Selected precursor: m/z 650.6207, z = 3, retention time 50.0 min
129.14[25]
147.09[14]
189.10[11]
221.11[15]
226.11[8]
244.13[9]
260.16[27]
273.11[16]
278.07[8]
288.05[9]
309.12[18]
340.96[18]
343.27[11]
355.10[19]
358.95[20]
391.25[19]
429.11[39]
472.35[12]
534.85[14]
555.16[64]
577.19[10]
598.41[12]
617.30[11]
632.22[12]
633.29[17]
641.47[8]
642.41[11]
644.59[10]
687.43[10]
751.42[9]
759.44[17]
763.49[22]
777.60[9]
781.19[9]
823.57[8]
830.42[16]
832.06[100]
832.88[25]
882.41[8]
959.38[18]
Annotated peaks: 129.14 (y1-18), 147.09 (y1), 260.16 (a2 or y2-18), 278.07 (y2), 288.05 (b2), 534.85 (b8^2), 555.16 (y14^3), 577.19 (y5), 687.43 (b11^2), 751.42 (y7), 763.49 (y13^2), 832.06 (y14^2), 882.41 (y8)
Proposed peptide: TWHERDQDMSSPTTMK
Probability: 0.90
PTMs: none
Precursor error: -0.2 ppm
Explained intensity: 45%
Bonds covered: 7 of 15
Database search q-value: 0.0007
Order not shown by the fragments: T1-W2, E4-D8, P12-T14

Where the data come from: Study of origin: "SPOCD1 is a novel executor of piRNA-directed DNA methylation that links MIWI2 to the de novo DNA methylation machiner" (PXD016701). Source organism: Mus musculus. Experimental condition: material: foetal testis; time: embryonic day 16.5; genotype: Spocd1 HA-tagged (Spocd1HA/+); treatment: benzonase; extract: anti-HA immunoprecipitation. Peptides were generated by digestion with trypsin. Fragmentation: HCD; instrument: Orbitrap Fusion Lumos. Fragments were measured at unit resolution, so match them within 0.5 m/z.